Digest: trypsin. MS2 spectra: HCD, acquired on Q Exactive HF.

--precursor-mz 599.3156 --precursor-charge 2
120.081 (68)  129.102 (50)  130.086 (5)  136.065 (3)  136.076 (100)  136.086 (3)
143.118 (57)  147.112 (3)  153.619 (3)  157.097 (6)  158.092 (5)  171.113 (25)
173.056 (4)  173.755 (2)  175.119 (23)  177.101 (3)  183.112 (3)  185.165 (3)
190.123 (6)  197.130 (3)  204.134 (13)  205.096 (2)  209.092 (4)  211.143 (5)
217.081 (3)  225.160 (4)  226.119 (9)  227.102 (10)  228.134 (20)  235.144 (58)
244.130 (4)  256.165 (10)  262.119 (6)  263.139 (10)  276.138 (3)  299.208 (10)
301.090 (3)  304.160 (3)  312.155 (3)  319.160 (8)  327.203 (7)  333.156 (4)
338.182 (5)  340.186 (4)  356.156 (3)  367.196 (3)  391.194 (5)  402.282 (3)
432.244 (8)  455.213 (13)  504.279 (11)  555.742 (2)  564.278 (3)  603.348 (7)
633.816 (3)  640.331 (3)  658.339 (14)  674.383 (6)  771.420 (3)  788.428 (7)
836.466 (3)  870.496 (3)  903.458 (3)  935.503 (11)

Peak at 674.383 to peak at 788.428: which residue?
Gap: 114.045 | Match: asparagine (N) | Residue mass: 114.043

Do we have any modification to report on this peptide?
No, nothing to report.

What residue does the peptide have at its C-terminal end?
R, that is, arginine.

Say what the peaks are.
  120.081 Imm-F
  136.076 Imm-Y
  143.118 internal-AV-CO
  158.092 y1-NH3
  171.113 internal-AV
  175.119 y1
  217.081 internal-SE
  235.144 a2
  262.119 internal-FN
  263.139 b2
  304.160 y2
  333.156 internal-FNA
  391.194 y3
  504.279 y4
  603.348 y5
  674.383 y6
  788.428 y7
  935.503 y8

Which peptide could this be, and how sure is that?
#1 YVFNAVLSER | confident, 99%

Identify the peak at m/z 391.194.
m/z 391.194 is labelled y3, which refers to the last 3 residues (SER), charge 1+.